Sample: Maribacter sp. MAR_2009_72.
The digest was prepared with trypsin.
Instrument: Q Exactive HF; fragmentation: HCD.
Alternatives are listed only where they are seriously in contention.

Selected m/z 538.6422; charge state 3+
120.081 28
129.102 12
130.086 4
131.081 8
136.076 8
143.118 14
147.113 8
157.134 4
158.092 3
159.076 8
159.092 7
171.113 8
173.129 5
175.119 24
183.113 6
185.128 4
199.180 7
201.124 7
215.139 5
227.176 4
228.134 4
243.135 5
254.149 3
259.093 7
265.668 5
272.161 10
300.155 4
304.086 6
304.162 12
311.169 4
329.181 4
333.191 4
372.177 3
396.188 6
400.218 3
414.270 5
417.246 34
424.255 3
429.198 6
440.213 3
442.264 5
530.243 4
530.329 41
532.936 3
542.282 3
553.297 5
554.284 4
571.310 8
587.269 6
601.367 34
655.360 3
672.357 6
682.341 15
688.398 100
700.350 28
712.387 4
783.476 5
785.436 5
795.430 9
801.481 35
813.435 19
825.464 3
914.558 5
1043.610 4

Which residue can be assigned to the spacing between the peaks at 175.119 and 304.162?
Gap of 129.043 observed, consistent with residue mass 129.043 for glutamate (E).

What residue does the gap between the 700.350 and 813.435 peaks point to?
The step is 113.085; leucine or isoleucine (L/I) has residue mass 113.084 and matches it.

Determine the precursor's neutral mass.
1612.905 Da; that is (m/z − 1.00728) times 3.

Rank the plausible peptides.
#1 TGIGIEEILSAIIER: 99%

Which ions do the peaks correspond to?
y1 +R 175.119
y2 +E 304.162
y3 +I 417.246
y4 +I 530.329
y4 2+ 265.668
y5 +A 601.367
y6 +S 688.398
y7 +L 801.481
y9 +EI 1043.610
b2 +TG 159.076
b3 +I 272.161
b4 +G 329.181
b5 +I 442.264
b6 +E 571.310
b7 +E 700.350
b8 +I 813.435
y1-NH3 158.092
y3-NH3 400.218
y7-H2O 783.476
b3-H2O 254.149
b4-H2O 311.169
b5-H2O 424.255
b6-H2O 553.297
b7-H2O 682.341
b8-H2O 795.430
a2 131.081
a5 414.270
a7 672.357
a8 785.436
GI-CO internal 143.118
AI-CO internal 157.134
GI internal 171.113
LS-CO internal 173.129
LS-H2O internal 183.113
AI internal 185.128
IL-CO internal 199.180
LS internal 201.124
IE-CO internal 215.139
IL internal 227.176
GIG internal 228.134
IE internal 243.135
EE internal 259.093
GIE internal 300.155
IEE internal 372.177
GIEE internal 429.198

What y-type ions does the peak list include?
y1, y2, y3, y4, y5, y6, y7 and y9.

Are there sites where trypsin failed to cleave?
No site was missed.

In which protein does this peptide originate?
Elongation factor 4 (lepA, A0A1H4KYF5, Maribacter dokdonensis), residues 164 to 178; the same sequence is also encoded elsewhere (other genes: 1).

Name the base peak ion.
m/z 688.398: y6, the last 6 residues (SAIIER), charge 1+.